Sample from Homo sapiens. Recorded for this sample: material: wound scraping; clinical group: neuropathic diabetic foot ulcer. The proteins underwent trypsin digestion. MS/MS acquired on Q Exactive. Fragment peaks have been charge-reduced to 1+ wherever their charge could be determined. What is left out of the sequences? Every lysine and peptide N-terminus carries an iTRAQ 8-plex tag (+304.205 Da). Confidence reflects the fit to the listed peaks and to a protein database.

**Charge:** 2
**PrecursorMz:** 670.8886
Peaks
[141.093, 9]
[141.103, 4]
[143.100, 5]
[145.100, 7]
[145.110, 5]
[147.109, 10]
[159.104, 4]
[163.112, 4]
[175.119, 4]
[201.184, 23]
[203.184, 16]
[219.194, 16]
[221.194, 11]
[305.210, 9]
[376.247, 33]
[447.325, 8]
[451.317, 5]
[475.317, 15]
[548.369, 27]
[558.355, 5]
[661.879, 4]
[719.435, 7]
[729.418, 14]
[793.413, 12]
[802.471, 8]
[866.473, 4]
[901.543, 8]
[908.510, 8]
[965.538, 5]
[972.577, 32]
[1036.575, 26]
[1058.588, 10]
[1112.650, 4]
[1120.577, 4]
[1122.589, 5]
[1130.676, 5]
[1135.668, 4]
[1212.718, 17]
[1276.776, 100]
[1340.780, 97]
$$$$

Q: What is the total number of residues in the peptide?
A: It contains 7 residues.

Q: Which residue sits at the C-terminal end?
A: It is lysine (K).

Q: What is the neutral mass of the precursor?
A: It is 1339.763 Da, since (m/z − 1.00728) × 2 gives that value.

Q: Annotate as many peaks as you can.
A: {"451.32": "y1", "548.37": "y2", "719.44": "y4", "866.47": "y5", "965.54": "y6", "376.25": "b1", "475.32": "b2", "793.41": "b5", "802.47": "y5-CH4SO", "901.54": "y6-CH4SO", "558.36": "b3-CH4SO", "729.42": "b5-CH4SO", "447.33": "a2", "1340.78": "precursor", "305.21": "whole tag"}

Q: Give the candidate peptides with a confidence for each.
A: AVM[Oxidation]GNPK
Reliability: confident

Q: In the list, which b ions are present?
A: b1, b2 and b5.

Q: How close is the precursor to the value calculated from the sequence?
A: We calculate m/z 670.8944, so the error is -8.7 ppm.